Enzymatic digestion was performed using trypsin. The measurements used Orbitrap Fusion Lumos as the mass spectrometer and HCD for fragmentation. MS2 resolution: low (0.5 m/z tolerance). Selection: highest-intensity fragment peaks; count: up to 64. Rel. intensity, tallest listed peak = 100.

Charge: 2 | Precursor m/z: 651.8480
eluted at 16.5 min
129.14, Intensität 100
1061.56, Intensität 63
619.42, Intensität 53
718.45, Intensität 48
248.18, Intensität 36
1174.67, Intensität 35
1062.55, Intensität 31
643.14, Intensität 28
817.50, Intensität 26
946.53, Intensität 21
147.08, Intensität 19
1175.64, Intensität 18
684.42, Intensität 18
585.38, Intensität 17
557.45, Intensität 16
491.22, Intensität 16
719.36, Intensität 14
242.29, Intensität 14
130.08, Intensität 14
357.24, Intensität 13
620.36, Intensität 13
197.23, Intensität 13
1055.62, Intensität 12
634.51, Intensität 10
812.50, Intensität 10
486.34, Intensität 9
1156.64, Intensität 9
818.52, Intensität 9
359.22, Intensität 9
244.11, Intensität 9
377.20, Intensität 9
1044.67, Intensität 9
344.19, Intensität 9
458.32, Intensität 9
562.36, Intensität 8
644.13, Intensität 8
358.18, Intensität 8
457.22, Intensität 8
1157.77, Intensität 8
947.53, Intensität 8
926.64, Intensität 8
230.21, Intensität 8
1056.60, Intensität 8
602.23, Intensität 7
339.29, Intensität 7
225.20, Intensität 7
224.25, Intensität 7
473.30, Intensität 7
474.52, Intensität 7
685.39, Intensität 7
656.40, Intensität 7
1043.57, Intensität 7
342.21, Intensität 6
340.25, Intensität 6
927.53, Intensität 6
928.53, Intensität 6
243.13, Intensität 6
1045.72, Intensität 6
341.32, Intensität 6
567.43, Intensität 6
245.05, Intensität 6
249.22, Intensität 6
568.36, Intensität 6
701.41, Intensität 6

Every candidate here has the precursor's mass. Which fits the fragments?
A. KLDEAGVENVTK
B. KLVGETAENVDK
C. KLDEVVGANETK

(C)

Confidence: almost certain, 99%
Fragment annotation:
147.08 y1
248.18 y2
377.20 y3
491.22 y4
562.36 y5
619.42 y6
718.45 y7
817.50 y8
946.53 y9
1061.56 y10
1174.67 y11
242.29 b2
357.24 b3
486.34 b4
585.38 b5
684.42 b6
812.50 b8
926.64 b9
1055.62 b10
1156.64 b11
129.14 y1-H2O
230.21 y2-H2O
359.22 y3-H2O
473.30 y4-H2O
602.23 y6-NH3
701.41 y7-NH3
1043.57 y10-H2O
224.25 b2-H2O
225.20 b2-NH3
339.29 b3-H2O
567.43 b5-H2O
458.32 a4
557.45 a5
656.40 a6
643.14 p-H2O 2+
620.36 y6 13C
685.39 b6 13C
719.36 y7 13C
818.52 y8 13C
947.53 y9 13C
1056.60 b10 13C
1062.55 y10 13C
1157.77 b11 13C
1175.64 y11 13C